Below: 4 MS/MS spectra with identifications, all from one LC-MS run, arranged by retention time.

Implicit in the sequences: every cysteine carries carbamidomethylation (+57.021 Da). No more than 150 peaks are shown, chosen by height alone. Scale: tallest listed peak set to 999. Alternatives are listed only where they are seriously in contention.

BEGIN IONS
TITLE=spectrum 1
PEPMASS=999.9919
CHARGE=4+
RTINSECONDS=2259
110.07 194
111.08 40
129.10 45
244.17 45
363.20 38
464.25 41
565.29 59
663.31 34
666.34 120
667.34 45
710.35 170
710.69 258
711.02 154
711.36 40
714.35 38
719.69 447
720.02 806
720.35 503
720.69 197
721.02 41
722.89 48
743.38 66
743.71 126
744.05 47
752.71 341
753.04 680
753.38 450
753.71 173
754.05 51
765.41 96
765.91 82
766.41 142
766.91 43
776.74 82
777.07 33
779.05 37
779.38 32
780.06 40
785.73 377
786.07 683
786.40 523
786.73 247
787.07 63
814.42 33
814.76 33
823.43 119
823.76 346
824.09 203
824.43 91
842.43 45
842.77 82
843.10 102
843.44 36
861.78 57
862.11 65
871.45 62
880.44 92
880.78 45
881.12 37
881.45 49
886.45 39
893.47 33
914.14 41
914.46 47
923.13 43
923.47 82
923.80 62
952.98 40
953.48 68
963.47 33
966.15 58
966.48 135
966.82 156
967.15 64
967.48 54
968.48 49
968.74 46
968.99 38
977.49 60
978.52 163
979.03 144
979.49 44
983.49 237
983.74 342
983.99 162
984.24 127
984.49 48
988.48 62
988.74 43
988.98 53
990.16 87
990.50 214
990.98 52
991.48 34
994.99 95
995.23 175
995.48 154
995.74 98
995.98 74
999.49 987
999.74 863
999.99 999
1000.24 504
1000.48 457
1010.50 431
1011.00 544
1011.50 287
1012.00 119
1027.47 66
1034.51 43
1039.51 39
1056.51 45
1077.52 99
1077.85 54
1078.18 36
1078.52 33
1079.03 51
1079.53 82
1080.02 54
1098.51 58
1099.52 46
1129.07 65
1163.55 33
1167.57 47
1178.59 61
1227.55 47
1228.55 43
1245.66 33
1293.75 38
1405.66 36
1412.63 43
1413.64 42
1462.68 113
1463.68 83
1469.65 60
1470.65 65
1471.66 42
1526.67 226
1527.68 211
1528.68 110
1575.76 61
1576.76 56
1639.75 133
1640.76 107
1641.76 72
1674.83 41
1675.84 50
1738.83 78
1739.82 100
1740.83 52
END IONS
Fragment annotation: y3 +STR 363.20 | y4 +T 464.25 | y5 +T 565.29 | y6 +T 666.34 | y7 +V 765.41 | y8 +D 880.44 | y9 +M[Oxidation] 1027.47 | y10 +A 1098.51 | y11 +E 1227.55 | y13 +GQ 1412.63 | y14 +G 1469.65 | y15 +G 1526.67 | y16 +L 1639.75 | y17 +V 1738.83 | y33^3 1163.55 | b15^2 814.42 | b16^2 +N 871.45 | b17^2 +Y 952.98 | b18^2 +D 1010.50 | b19^2 +H 1079.03 | b19^3 719.69 | b20^3 +V 752.71 | b21^3 +V 785.73 | b22^3 +L 823.43 | b23^3 +G 842.43 | b26^3 +GGQ 923.13 | b27^3 +E 966.15 | y9-64 963.47 | y10-64 1034.51 | y14-64 1405.66 | y15-64 1462.68 | y16-64 1575.76 | y17-64 1674.83 | prec-17^4 994.99 | H immonium 110.07 | y6 13C 667.34 | b19^3 13C 720.02 | b19^3 13C2 720.35 | b19^3 13C3 720.69 | b20^3 13C 753.04 | b20^3 13C2 753.38 | b20^3 13C3 753.71 | y7 13C 766.41 | b21^3 13C 786.07 | b21^3 13C2 786.40 | b21^3 13C3 786.73 | b22^3 13C 823.76 | b22^3 13C2 824.09 | b22^3 13C3 824.43 | b23^3 13C 842.77 | b23^3 13C2 843.10 | b23^3 13C3 843.44 | y8 13C 881.45 | b26^3 13C 923.47 | b26^3 13C2 923.80 | b17^2 13C 953.48 | b27^3 13C 966.48 | b27^3 13C2 966.82 | b27^3 13C3 967.15 | prec-17^4 13C 995.23 | prec-17^4 13C2 995.48 | prec-17^4 13C3 995.74 | b18^2 13C 1011.00 | b18^2 13C2 1011.50 | b18^2 13C3 1012.00 | b19^2 13C 1079.53 | b19^2 13C2 1080.02 | y10 13C 1099.52 | y11 13C 1228.55 | y13 13C 1413.64 | y15-64 13C 1463.68 | y14 13C 1470.65 | y14 13C2 1471.66 | y15 13C 1527.68 | y15 13C2 1528.68 | y16-64 13C 1576.76 | y16 13C 1640.76 | y16 13C2 1641.76 | y17-64 13C 1675.84 | y17 13C 1739.82 | y17 13C2 1740.83
Match: TFRTERPVNSAALSPNYDHVVLGGGQEAM[Oxidation]DVTTTSTR with an M+3 precursor (0.99)
Mods: oxidation on M29
Molecular formula: C168H269N51O60S
Theoretical neutral mass: 3992.9287 Da
Source protein: Eukaryotic translation initiation factor 3 subunit I (EIF3I, Q13347)
Species: Homo sapiens
Observed mass: 3995.938 Da (M+3 peak)
Stretches of unproven order: T1-T4, E5-P15, G25-Q26, S35-R37

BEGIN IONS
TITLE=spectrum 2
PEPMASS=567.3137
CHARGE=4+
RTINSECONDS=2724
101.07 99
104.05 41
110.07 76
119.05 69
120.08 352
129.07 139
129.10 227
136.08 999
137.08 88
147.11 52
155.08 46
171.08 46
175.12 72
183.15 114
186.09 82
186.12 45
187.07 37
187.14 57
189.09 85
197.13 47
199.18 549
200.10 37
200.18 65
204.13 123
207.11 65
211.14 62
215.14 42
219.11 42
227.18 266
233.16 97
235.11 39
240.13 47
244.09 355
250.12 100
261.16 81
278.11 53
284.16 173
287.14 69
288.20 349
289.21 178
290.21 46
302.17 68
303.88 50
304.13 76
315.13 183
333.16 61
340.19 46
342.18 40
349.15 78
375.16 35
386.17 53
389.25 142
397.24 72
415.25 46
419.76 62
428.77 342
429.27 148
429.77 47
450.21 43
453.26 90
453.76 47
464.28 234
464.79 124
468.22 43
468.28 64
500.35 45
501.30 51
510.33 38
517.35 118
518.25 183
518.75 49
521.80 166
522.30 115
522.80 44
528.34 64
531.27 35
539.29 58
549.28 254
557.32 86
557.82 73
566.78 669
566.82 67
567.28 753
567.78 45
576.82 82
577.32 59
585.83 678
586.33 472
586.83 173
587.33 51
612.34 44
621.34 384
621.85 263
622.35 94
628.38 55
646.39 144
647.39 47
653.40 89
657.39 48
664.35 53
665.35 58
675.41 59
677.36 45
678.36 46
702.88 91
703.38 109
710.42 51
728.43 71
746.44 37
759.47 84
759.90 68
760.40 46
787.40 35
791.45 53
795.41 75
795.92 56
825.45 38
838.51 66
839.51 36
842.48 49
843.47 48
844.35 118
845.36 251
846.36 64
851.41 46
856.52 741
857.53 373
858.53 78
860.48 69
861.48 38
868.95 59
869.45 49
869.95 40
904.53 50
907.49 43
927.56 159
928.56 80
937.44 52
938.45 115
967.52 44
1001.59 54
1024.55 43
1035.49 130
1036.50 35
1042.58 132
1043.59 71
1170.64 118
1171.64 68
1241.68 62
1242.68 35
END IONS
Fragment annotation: y1 +K 147.11 | y2 +G 204.13 | y4 +GK 389.25 | y5 +K 517.35 | y6 +E 646.39 | y7 +I 759.47 | y8 +P 856.52 | y8^2 428.77 | y9 +A 927.56 | y9^2 464.28 | y10 +D 1042.58 | y10^2 521.80 | y11^2 +A 557.32 | y12 +G 1170.64 | y12^2 585.83 | y13 +A 1241.68 | y13^2 621.34 | y14^2 +Y 702.88 | y15^2 +N 759.90 | y16^2 +A 795.41 | y17^2 +F 868.95 | b2 +LL 227.18 | b4 +ST 415.25 | b5 +L 528.34 | b6 +F 675.41 | b7 +A 746.44 | y1-18 129.10 | y2-18 186.12 | y6-18 628.38 | y8-18 838.51 | y8-18^2 419.76 | y12-18^2 576.82 | y13-18^2 612.34 | b4-18 397.24 | b5-18 510.33 | b6-18 657.39 | b7-18 728.43 | b8-18 842.48 | b8-17 843.47 | a2 199.18 | a5 500.35 | int. AG-28 101.07 | int. AG 129.07 | int. ST-18 171.08 | int. PI-28 183.15 | int. AN 186.09 | int. AD 187.07 | int. TL-28 187.14 | int. ST 189.09 | int. TL-18 197.13 | int. AGA 200.10 | int. YA-28 207.11 | int. PI 211.14 | int. TL 215.14 | int. FA 219.11 | int. LF-28 233.16 | int. YA 235.11 | int. GAD 244.09 | int. NY-28 250.12 | int. LF 261.16 | int. NY 278.11 | int. LST-18 284.16 | int. LST 302.17 | int. AGAD 315.13 | int. FAN 333.16 | int. PIE 340.19 | int. ANY 349.15 | int. PIEK 468.28 | int. PIEKGK 653.40 | F immonium 120.08 | Y immonium 136.08 | Y immonium 13C 137.08 | a2 13C 200.18 | y8^2 13C 429.27 | y8^2 13C2 429.77 | y9^2 13C 464.79 | y10^2 13C 522.30 | y10^2 13C2 522.80 | y11^2 13C 557.82 | y12-18^2 13C 577.32 | y12^2 13C 586.33 | y12^2 13C2 586.83 | y12^2 13C3 587.33 | y13^2 13C 621.85 | y13^2 13C2 622.35 | y6 13C 647.39 | y14^2 13C 703.38 | y15^2 13C 760.40 | y16^2 13C 795.92 | y8-18 13C 839.51 | y8 13C 857.53 | y8 13C2 858.53 | y17^2 13C 869.45 | y17^2 13C2 869.95 | y9 13C 928.56 | y10 13C 1043.59 | y12 13C 1171.64 | y13 13C 1242.68
Match: LLSTLFANYAGADAPIEKGKGK with an M+2 precursor (0.99)
Mods: none
Molecular formula: C103H166N26O31
Theoretical neutral mass: 2263.2212 Da
Source protein: Myosin-7 (MYH7, P12883)
Species: Homo sapiens
Observed mass: 2265.226 Da (M+2 peak)
Stretches of unproven order: S3-T4, G19-K20

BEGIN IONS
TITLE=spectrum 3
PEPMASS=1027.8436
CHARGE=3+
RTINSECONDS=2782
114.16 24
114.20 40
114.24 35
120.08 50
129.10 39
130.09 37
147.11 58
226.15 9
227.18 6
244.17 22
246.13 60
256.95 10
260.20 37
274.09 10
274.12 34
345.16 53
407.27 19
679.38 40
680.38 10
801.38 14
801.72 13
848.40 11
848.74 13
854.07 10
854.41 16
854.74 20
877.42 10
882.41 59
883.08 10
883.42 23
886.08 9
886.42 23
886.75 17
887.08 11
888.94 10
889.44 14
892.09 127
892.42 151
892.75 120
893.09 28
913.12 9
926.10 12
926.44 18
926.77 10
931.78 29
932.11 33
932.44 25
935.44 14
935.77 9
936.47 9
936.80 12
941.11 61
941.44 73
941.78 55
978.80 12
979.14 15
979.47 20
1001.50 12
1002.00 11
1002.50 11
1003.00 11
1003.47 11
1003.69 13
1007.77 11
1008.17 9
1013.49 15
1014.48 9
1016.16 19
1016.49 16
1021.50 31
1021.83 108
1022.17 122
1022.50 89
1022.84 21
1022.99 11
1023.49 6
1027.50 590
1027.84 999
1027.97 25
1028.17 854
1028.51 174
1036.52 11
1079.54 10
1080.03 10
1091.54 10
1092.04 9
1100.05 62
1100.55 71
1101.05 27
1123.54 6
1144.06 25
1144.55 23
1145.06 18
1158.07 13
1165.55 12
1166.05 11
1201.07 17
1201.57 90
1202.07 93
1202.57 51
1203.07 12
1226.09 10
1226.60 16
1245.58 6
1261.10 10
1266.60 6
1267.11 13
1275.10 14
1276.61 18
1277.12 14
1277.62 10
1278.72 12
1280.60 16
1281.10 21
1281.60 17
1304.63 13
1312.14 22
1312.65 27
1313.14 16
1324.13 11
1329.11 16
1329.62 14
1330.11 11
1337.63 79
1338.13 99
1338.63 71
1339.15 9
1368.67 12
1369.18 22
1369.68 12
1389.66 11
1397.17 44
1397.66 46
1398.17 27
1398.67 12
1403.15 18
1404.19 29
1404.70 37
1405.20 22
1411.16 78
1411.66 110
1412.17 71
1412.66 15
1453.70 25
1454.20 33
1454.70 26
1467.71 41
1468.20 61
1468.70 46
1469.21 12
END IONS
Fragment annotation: y1 +K 147.11 | y2 +I 260.20 | y3 +F 407.27 | y6 +SAN 679.38 | y9 +LED 1036.52 | y11 +MH 1304.63 | y18^2 1100.05 | y20^2 +HD 1226.09 | y21^2 +T 1276.61 | y22^2 +A 1312.14 | y23^2 +L 1368.67 | y24^2 +A 1404.19 | y24^3 936.47 | b2 +CL 274.12 | b3 +A 345.16 | b8 882.41 | b15^2 888.94 | b18^2 +MHL 1079.54 | b19^2 +E 1144.06 | b20^2 +D 1201.57 | b22^2 +SA 1280.60 | b23^2 +N 1337.63 | b24^2 +F 1411.16 | b25^2 +I 1467.71 | y1-18 129.10 | y1-17 130.09 | y18-17^2 1091.54 | b23-17^2 1329.11 | a2 246.13 | a8 854.41 | prec-18^3 1021.50 | prec-17^3 1021.83 | prec^3 1027.50 | F immonium 120.08 | y6 13C 680.38 | b8 13C 883.42 | b15^2 13C 889.44 | y24^3 13C 936.80 | prec-17^3 13C 1022.17 | prec-17^3 13C2 1022.50 | prec-17^3 13C3 1022.84 | prec^3 13C 1027.84 | prec^3 13C2 1028.17 | prec^3 13C3 1028.51 | b18^2 13C 1080.03 | y18-17^2 13C 1092.04 | y18^2 13C 1100.55 | y18^2 13C2 1101.05 | b19^2 13C 1144.55 | b19^2 13C2 1145.06 | b20^2 13C 1202.07 | b20^2 13C2 1202.57 | b20^2 13C3 1203.07 | y20^2 13C 1226.60 | y21^2 13C 1277.12 | y21^2 13C2 1277.62 | b22^2 13C 1281.10 | b22^2 13C2 1281.60 | y22^2 13C 1312.65 | y22^2 13C2 1313.14 | b23-17^2 13C 1329.62 | b23-17^2 13C2 1330.11 | b23^2 13C 1338.13 | b23^2 13C2 1338.63 | y23^2 13C 1369.18 | y23^2 13C2 1369.68 | y24^2 13C 1404.70 | y24^2 13C2 1405.20 | b24^2 13C 1411.66 | b24^2 13C2 1412.17 | b24^2 13C3 1412.66 | b25^2 13C 1468.20 | b25^2 13C2 1468.70 | b25^2 13C3 1469.21
Match: CLALATHDNPLRREEMHLEDSANFIK with an M+1 precursor (0.99)
Mods: only the fixed ones
Molecular formula: C131H210N40O42S2
Theoretical neutral mass: 3079.4968 Da
Source protein: Sarcoplasmic/endoplasmic reticulum calcium ATPase 2 (ATP2A2, P16615)
Species: Homo sapiens
Observed mass: 3080.509 Da (M+1 peak)
Stretches of unproven order: C1-L2, H7-D8, N9-E15, M16-H17, S21-A22

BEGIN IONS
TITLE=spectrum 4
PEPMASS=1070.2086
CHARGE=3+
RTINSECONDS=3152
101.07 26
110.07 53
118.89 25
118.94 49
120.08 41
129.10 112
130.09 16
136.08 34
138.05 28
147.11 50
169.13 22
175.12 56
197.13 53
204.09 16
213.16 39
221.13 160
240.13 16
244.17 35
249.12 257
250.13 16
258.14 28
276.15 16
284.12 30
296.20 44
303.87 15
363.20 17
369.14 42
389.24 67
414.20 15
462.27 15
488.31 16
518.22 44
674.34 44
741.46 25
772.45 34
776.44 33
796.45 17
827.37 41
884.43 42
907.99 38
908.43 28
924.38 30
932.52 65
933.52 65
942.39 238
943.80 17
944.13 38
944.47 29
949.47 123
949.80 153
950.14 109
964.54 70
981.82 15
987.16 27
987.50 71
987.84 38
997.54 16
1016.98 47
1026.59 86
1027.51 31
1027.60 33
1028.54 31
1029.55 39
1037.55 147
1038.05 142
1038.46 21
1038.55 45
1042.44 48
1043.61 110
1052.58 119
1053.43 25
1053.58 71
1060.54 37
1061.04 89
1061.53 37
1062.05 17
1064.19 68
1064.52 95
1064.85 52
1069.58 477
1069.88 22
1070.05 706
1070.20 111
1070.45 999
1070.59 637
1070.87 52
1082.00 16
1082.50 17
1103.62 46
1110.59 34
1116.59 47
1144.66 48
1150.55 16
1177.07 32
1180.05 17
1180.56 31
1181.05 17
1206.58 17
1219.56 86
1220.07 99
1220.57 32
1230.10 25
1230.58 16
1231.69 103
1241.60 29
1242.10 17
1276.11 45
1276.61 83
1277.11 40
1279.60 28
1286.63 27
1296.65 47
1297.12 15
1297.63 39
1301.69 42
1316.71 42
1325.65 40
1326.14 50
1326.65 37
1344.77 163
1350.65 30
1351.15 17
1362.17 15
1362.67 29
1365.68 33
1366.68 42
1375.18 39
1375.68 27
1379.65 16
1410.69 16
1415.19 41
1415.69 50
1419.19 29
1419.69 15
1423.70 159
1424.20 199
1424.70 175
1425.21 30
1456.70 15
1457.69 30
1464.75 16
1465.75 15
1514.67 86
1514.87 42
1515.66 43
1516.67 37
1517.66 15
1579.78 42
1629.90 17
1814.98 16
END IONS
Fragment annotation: y1 +K 147.11 | y2 +E 276.15 | y3 +L 389.24 | y4 +V 488.31 | y7 +GNL 772.45 | y9 +QE 1029.55 | y10 +S 1116.59 | y12 +SL 1316.71 | y18^2 1027.51 | y21^2 +SCH 1219.56 | y22^2 +L 1276.11 | y23^2 +V 1325.65 | y24^2 +V 1375.18 | y25^2 +P 1423.70 | y25^3 949.47 | y26^3 +L 987.16 | b2 +TF 249.12 | y1-18 129.10 | y1-17 130.09 | y2-18 258.14 | y25-17^2 1415.19 | a2 221.13 | prec-17^3 1064.19 | int. PVV 296.20 | int. EGNL 414.20 | Q immonium 101.07 | H immonium 110.07 | F immonium 120.08 | b2 13C 250.13 | y25^3 13C 949.80 | y25^3 13C2 950.14 | y26^3 13C 987.50 | y26^3 13C2 987.84 | prec-17^3 13C 1064.52 | prec-17^3 13C2 1064.85 | y21^2 13C 1220.07 | y21^2 13C2 1220.57 | y22^2 13C 1276.61 | y22^2 13C2 1277.11 | y23^2 13C 1326.14 | y23^2 13C2 1326.65 | y24^2 13C 1375.68 | y25-17^2 13C 1415.69 | y25^2 13C 1424.20 | y25^2 13C2 1424.70 | y25^2 13C3 1425.21
Match: TFLPVVLSCHDEIENHSLSQEGNLVLEK with an M+1 precursor (0.99)
Mods: only the fixed ones
Molecular formula: C140H223N37O47S
Theoretical neutral mass: 3206.5918 Da
Source protein: Cardiomyopathy-associated protein 5 (CMYA5, Q8N3K9)
Species: Homo sapiens
Observed mass: 3207.604 Da (M+1 peak)
Stretches of unproven order: T1-F2, S8-H10, D11-H16, S17-L18, Q20-E21, G22-L24

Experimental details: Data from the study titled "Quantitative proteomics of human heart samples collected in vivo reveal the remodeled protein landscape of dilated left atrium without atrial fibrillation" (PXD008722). The sample was taken from Homo sapiens. Sample details: material: right atrium biopsy; clinical group: mitral valve regurgitation; fraction: 7. Proteins were cut into peptides with trypsin. Mass spectrometer: Q Exactive. Fragmentation method: HCD.